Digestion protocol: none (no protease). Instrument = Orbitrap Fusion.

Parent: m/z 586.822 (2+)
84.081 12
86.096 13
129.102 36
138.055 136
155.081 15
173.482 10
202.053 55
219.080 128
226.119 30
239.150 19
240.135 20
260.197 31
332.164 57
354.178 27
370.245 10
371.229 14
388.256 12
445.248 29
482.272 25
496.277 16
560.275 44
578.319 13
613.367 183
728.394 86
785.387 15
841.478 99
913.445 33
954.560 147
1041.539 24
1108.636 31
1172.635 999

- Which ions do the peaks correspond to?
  [(260.197, "y2+ +KL"), (388.256, "y3+ +Q"), (613.367, "y5+ +PQ"), (728.394, "y6+ +D"), (841.478, "y7+ +L"), (954.560, "y8+ +I"), (219.080, "b2+ +AM[Oxidation]"), (332.164, "b3+ +I"), (445.248, "b4+ +L"), (560.275, "b5+ +D"), (785.387, "b7+ +PQ"), (913.445, "b8+ +Q"), (1041.539, "b9+ +K"), (370.245, "y3-H2O+"), (371.229, "y3-NH3+"), (155.081, "b2-CH4SO+"), (496.277, "b5-CH4SO+"), (1172.635, "parent+"), (354.178, "int(PQQ)"), (482.272, "int(PQQK)"), (84.081, "immonium K-NH3"), (86.096, "immonium L/I")]

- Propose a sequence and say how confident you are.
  {"AM[Oxidation]ILDPQQKL": 0.99}